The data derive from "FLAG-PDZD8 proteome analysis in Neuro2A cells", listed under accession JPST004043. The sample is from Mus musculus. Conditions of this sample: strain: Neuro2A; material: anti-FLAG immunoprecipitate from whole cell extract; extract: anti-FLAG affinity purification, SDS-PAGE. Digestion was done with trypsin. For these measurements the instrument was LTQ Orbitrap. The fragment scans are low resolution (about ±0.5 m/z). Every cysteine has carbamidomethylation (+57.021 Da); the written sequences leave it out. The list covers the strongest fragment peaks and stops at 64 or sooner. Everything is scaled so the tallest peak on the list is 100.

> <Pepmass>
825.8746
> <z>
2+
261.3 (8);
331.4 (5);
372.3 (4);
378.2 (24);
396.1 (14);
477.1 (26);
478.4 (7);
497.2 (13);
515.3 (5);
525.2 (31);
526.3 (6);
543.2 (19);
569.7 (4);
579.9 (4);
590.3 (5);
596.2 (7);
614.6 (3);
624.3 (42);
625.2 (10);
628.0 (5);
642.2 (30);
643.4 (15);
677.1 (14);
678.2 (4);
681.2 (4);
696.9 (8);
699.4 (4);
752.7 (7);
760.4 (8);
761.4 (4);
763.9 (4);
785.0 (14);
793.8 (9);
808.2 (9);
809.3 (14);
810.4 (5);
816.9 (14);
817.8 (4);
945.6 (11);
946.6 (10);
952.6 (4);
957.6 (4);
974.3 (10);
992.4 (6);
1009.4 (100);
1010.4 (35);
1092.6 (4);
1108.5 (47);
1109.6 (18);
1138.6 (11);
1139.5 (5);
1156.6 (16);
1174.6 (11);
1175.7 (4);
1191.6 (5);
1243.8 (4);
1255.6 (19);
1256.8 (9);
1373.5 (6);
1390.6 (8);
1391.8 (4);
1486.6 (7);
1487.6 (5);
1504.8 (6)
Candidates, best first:
* EEHFVGQM(ox)SLSENK | firm, 99%
Modifications: oxidation on M8
Theoretical neutral mass: 1649.7355 Da
Precursor error: -0.5 ppm
Matched intensity: 77%
Bond coverage: 9 of 13
Source protein: PDZ domain-containing protein 8 (Pdzd8, B9EJ80)
Species: Mus musculus
Observed mass: 1649.735 Da
Peak labels: y2 (261.3), y4 (477.1), y5 (590.3), y6 (677.1), y8 (952.6), y9 (1009.4), y10 (1108.5), y11 (1255.6), y12^2 (696.9), b3 (396.1), b4 (543.2), b5 (642.2), b6 (699.4), b8 (974.3), b10 (1174.6), b12 (1390.6), y9-NH3 (992.4), b3-H2O (378.2), b4-H2O (525.2), b5-H2O (624.3), b6-H2O (681.2), b7-H2O (809.3), b10-H2O (1156.6), b12-NH3 (1373.5), b13-H2O (1486.6), a4 (515.3), prec-H2O^2 (816.9), b4-H2O M+1 (526.3), b5-H2O M+1 (625.2), b5 M+1 (643.4), y6 M+1 (678.2), y9 M+1 (1010.4), y10 M+1 (1109.6), b10 M+1 (1175.7), y11 M+1 (1256.8), b12 M+1 (1391.8)